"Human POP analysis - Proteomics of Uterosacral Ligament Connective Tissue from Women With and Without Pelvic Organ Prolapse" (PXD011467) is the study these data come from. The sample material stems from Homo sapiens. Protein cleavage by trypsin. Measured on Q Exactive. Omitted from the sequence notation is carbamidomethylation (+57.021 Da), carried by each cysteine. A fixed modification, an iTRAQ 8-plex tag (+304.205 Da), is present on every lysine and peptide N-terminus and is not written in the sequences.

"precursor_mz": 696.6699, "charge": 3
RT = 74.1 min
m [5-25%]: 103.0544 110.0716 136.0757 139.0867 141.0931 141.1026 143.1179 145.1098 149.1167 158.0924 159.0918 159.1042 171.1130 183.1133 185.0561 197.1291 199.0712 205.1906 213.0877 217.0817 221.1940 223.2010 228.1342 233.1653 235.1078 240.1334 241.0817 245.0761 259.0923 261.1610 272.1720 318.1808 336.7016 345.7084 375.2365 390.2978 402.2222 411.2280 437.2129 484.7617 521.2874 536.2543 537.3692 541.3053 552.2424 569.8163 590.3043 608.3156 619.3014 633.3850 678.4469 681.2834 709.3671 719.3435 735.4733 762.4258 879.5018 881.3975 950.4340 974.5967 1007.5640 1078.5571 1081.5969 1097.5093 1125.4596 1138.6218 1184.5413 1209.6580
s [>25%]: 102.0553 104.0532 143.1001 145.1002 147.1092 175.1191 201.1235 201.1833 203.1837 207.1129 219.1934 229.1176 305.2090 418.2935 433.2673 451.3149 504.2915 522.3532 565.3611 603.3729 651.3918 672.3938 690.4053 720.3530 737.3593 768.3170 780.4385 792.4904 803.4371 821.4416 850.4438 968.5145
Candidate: SESELIDELSEDFDR
Match probability: 90%
Other contenders: n/a
Theoretical neutral mass: 2086.9849 Da
Matched intensity: 16%
Bonds covered: 12 of 14
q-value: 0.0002
Measured neutral mass: 2086.988 Da
Peak labels:
imm E 102.0553
y1-NH3 158.0924
y1 175.1191
y3 437.2129
b2 521.2874
y4 552.2424
b3-H2O 590.3043
b3 608.3156
y5 681.2834
a4 709.3671
b4-H2O 719.3435
b4 737.3593
y6 768.3170
b5 850.4438
y7 881.3975
b7 1078.5571
y9 1125.4596